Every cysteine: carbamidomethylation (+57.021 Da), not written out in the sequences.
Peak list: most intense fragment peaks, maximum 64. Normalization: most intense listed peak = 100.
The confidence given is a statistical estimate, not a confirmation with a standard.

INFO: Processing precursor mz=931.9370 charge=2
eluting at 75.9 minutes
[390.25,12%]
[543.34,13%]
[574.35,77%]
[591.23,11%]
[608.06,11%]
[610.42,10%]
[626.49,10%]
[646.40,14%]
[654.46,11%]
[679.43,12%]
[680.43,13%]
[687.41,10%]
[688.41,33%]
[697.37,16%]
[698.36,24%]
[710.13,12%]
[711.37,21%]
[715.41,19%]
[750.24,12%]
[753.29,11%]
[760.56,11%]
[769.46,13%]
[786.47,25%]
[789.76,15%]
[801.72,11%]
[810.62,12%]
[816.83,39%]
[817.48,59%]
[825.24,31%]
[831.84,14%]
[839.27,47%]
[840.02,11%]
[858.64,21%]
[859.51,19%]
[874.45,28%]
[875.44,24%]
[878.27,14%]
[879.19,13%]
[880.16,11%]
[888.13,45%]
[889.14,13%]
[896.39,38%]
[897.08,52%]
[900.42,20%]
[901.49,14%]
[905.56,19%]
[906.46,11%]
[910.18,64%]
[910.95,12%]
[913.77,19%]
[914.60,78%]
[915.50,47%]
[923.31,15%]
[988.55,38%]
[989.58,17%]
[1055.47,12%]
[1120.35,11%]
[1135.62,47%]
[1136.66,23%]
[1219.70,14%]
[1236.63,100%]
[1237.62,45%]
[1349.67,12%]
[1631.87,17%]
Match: DVANNITFNNNEDGIGR (high)
Modified residues: none
Formula: C76H119N25O30
Monoisotopic mass: 1861.8555 Da
Error: +2.1 ppm
Explained intensity: 27%
Bond coverage: 9 of 16
Organism: Staphylococcus aureus
Measured neutral mass: 1861.859 Da
Residues whose order the peaks leave open: D1-V2, A3-N5, E12-I15, G16-R17
Matched peaks: 610.42 b6-NH3 | 646.40 y6 | 711.37 b7-NH3 | 760.56 y7 | 825.24 y15++ | 874.45 y8 | 988.55 y9 | 989.58 b9 | 1135.62 y10 | 1136.66 y10 13C | 1236.63 y11 | 1237.62 y11 13C | 1349.67 y12 | 1631.87 b15

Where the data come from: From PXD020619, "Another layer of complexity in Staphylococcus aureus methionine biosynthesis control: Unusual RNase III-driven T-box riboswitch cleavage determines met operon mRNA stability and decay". The sample is from Staphylococcus aureus subsp. aureus str. Newman. Sample conditions: strain: Newman; material: cells; medium: chemically defined medium without methionine; treatment: methionine addition after methionine deprivation; dose: 10 mM methionine; time: 60 min after methionine addition; method: Orbitrap Elite, label-free. Proteins were digested with trypsin. Fragment ions were generated by CID. Fragment m/z values are accurate only to about 0.5.